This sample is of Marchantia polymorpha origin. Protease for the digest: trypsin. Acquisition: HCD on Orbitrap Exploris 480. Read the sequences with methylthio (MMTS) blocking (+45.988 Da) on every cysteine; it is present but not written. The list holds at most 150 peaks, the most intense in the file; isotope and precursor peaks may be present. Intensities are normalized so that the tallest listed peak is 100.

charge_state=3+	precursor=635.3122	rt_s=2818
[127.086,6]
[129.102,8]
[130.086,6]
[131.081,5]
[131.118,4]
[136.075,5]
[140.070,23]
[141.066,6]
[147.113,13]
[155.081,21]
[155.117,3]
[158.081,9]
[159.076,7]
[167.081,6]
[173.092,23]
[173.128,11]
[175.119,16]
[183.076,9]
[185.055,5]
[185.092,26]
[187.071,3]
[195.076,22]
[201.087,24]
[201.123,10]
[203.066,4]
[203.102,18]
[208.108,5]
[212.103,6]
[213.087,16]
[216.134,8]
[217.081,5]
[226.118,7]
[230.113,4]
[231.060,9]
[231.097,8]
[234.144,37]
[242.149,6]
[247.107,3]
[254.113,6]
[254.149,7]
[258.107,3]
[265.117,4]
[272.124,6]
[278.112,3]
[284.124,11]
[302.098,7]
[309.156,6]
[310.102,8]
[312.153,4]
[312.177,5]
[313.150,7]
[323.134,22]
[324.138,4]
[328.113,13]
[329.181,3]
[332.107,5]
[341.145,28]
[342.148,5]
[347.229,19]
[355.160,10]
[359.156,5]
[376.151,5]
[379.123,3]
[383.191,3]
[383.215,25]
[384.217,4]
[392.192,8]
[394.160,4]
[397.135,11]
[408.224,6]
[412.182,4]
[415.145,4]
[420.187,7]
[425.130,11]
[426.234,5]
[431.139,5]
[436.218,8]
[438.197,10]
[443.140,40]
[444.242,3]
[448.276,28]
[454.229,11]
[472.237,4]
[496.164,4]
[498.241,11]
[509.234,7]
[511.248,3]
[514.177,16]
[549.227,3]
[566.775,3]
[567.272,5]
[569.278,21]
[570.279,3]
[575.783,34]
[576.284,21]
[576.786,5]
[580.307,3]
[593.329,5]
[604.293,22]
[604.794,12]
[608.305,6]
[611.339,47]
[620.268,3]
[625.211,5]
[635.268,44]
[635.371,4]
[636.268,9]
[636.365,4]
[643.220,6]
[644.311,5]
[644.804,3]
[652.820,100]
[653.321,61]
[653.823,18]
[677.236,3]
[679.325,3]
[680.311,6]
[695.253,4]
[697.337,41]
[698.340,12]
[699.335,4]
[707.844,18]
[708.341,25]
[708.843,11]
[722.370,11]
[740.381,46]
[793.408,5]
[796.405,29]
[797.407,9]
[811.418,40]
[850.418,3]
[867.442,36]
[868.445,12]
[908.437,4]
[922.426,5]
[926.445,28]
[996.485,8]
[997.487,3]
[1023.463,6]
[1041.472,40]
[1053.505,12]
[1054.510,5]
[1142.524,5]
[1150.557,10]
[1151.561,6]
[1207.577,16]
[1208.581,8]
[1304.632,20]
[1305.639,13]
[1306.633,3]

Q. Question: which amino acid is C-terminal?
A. Arginine, i.e. R.

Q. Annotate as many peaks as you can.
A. y1 175.119 | y2 312.177 | y3 383.215 | y4 498.241 | y5 569.278 | y6 697.337 | y7 796.405 | y8 867.442 | y9 996.485 | y10 1053.505 | y11 1150.557 | y11++ 575.783 | y12++ 604.293 | y13 1304.632 | y13++ 652.820 | b2 201.087 | b3 272.124 | b4 359.156 | b5 472.237 | y6-H2O 679.325 | y6-NH3 680.311 | y8-NH3 850.418 | y11-H2O++ 566.775 | y11-NH3++ 567.272 | y13-NH3++ 644.311 | y14-H2O++ 707.844 | y14-NH3++ 708.341 | b2-H2O 183.076 | b3-H2O 254.113 | b4-H2O 341.145 | b5-H2O 454.229 | a2 173.092 | a5 444.242 | int. PG-CO 127.086 | int. AS-CO 131.081 | int. AS-H2O 141.066 | int. PG 155.081 | int. AS 159.076 | int. SL-CO 173.128 | int. GE 187.071 | int. SL 201.123 | int. GPG 212.103 | int. QP 226.118 | int. AAS 230.113 | int. LQ 242.149 | int. GEA 258.107 | int. PGE 284.124 | int. PGPG 309.156 | int. SLQ 329.181 | int. PGEA 355.160 | int. SLQP 426.234 | int. PGPGE 438.197 | int. PGPGEA 509.234 | b4-H2O isotope 342.148 | y3 isotope 384.217 | y5 isotope 570.279 | y11++ isotope 576.284 | y11++ 2nd isotope 576.786 | y12++ isotope 604.794 | y13++ isotope 653.321 | y13++ 2nd isotope 653.823 | y6 isotope 698.340 | y14-NH3++ isotope 708.843 | y7 isotope 797.407 | y8 isotope 868.445 | y9 isotope 997.487 | y10 isotope 1054.510 | y11 isotope 1151.561 | y13 isotope 1305.639 | y13 2nd isotope 1306.633

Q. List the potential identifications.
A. EAASLQPGPGEAVQADAHR
Conf.: 0.99

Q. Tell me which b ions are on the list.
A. b2, b3, b4 and b5.

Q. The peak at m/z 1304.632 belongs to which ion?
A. Identity of m/z 1304.632: y13 - the last 13 residues (PGPGEAVQADAHR), charge 1+.

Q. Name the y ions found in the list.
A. y1, y2, y3, y4, y5, y6, y7, y8, y9, y10, y11, y12 and y13.